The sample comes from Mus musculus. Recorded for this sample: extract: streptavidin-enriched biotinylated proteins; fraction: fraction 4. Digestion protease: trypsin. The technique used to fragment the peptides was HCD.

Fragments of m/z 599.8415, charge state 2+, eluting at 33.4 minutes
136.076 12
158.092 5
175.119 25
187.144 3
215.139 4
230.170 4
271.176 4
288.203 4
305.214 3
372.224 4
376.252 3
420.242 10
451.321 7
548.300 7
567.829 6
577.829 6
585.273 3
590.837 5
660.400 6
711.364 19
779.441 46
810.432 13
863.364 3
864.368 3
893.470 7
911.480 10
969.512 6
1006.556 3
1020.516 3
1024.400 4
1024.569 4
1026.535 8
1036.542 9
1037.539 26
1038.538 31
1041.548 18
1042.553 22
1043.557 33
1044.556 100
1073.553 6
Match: [TMTpro]-DGSFTVLR
Confidence: 80%
Alternatives: [TMTpro]-DGSFVTLR 15%
Neutral mass: 1197.668 Da
Ions assigned, taking the likeliest candidate: 158.092 y1-NH3, 175.119 y1, 271.176 y2-NH3, 288.203 y2, 305.214 tag ion, 420.242 b1, 590.837 parent-H2O^2+, 711.364 b4, 779.441 y7, 893.470 b6-H2O, 911.480 b6, 1006.556 b7-H2O, 1024.569 b7